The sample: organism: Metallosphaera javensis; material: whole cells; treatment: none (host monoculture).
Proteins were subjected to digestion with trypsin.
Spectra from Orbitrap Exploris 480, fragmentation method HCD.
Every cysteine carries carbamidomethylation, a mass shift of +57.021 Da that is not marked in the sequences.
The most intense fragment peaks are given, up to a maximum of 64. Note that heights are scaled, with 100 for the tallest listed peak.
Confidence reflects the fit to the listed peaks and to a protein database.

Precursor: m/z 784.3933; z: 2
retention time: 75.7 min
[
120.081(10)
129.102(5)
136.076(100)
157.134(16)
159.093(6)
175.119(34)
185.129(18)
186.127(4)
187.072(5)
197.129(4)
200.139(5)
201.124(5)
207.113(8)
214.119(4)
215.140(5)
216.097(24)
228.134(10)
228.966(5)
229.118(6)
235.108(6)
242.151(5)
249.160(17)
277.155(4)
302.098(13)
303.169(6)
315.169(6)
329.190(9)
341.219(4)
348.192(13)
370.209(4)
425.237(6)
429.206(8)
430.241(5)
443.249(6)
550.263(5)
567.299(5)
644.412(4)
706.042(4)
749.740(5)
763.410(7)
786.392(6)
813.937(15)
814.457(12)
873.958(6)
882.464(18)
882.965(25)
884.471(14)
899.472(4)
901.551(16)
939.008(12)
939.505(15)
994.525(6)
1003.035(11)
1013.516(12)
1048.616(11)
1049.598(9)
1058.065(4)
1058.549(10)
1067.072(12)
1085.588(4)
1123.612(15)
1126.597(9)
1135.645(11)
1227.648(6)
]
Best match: GEDMSFSGLLTAALR, secure
Formula: C67H110N18O23S
Monoisotopic mass: 1566.7712 Da
Mass error: +0.5 ppm
Matched intensity: 15%
Backbone bonds with an ion: 7 of 14
Measured neutral mass: 1566.772 Da
Peak assignments: {"imm. F": 120.081, "y1": 175.119, "b2": 187.072, "b3": 302.098, "y6": 644.412, "y9": 901.551, "y10": 1048.616, "y11": 1135.645}